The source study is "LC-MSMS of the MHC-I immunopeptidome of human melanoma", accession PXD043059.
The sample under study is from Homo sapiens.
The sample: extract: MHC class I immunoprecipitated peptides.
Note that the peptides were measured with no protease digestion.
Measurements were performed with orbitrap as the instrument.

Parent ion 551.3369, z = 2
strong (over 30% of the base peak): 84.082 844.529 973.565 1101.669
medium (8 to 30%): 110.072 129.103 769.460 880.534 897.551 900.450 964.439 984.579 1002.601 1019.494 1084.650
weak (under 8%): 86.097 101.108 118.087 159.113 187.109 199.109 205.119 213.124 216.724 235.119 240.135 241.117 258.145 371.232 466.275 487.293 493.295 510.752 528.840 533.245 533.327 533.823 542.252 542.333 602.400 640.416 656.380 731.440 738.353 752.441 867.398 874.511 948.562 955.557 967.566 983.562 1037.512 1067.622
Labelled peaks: 118.087 (y1) | 205.119 (y2) | 602.400 (y5) | 731.440 (y6) | 844.529 (y7) | 973.565 (y8) | 487.293 (y8 2+) | 258.145 (b2) | 371.232 (b3) | 656.380 (b5) | 769.460 (b6) | 897.551 (b7) | 984.579 (b8) | 187.109 (y2-H2O) | 955.557 (y8-H2O) | 240.135 (b2-H2O) | 241.117 (b2-NH3) | 752.441 (b6-NH3) | 880.534 (b7-NH3) | 967.566 (b8-NH3) | 101.108 (a1) | 542.333 (precursor-H2O 2+) | 1101.669 (precursor) | 84.082 (Imm-K-NH3) | 86.097 (Imm-L/I)
Assignment: KELERLKSV, probability 99%
Modifications: none
Chemical formula: C48H88N14O15
Calculated monoisotopic mass: 1100.6554 Da
Intensity explained: 66%
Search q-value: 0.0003
Protein: Protein phosphatase Slingshot homolog 1 (SSH1, Q8WYL5)
Location: 827-835
Species: Homo sapiens
Precursor neutral mass: 1100.659 Da
Order not shown by the fragments: none